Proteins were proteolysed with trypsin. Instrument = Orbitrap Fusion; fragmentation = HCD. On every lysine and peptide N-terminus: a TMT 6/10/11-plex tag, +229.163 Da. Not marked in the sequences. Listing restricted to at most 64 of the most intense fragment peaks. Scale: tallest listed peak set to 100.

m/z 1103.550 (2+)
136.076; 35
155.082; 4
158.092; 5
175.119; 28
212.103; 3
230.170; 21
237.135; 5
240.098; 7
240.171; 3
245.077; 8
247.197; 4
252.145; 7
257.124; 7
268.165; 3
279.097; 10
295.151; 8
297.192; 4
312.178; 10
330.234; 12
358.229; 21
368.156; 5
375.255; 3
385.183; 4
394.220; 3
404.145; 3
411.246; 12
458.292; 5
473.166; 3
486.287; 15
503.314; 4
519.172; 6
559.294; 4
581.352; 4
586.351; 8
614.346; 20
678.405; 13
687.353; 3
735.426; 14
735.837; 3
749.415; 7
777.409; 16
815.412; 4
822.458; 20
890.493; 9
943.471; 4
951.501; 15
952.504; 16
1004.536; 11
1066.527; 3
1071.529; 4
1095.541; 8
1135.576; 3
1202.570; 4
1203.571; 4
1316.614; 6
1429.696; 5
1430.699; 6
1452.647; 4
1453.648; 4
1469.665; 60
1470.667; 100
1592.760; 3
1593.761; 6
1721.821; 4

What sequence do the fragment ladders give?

A neutral mass of 2205.085 Da follows from the precursor at m/z 1103.550 with charge 2+.

y-ion series, C-terminus onward, starting at 19.018 (water plus a proton):
y1 175.119: +156.101 = R
y? 559.294: +384.175 = residues left unassigned
y? 687.353: +128.059 = Q
y? 815.412: +128.059 = Q
y? 943.471: +128.059 = Q
y? 1071.529: +128.058 = Q
y? 1202.570: +131.041 = M
y? 1316.614: +114.044 = N
y? 1429.696: +113.082 = L/I
y? 1592.760: +163.064 = Y
Gap from the last y ion to MH+: 613.33 = residues left unassigned

b ions, from the N-terminus, starting at a proton (1.007):
b1 358.229: +357.222 = Q with the terminal +229.16
b2 486.287: +128.058 = Q
b3 614.346: +128.059 = Q
b4 777.409: +163.063 = Y
b5 890.493: +113.084 = L/I
b6 1004.536: +114.043 = N
b7 1135.576: +131.040 = M

Together the steps give QQQYLNMQQQQ[384.175 Da]R, with each open stretch written as its mass. Read L as L or I.

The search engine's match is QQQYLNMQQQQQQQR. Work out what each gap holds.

QQQ accounts for the 384.175 gap (calc. 384.176).
Peptide mass: 2205.091 Da (calculated).

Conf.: near certain
Fragment ions:
* 136.08 = Imm-Y
* 158.09 = y1-NH3
* 175.12 = y1
* 230.17 = cleaved tag
* 330.23 = a1
* 358.23 = b1
* 385.18 = QQQ internal
* 458.29 = a2
* 486.29 = b2
* 559.29 = y4
* 586.35 = a3
* 614.35 = b3
* 687.35 = y5
* 749.42 = a4
* 777.41 = b4
* 815.41 = y6
* 890.49 = b5
* 943.47 = y7
* 1004.54 = b6
* 1071.53 = y8
* 1135.58 = b7
* 1202.57 = y9
* 1203.57 = y9 isotope
* 1316.61 = y10
* 1429.70 = y11
* 1430.70 = y11 isotope
* 1592.76 = y12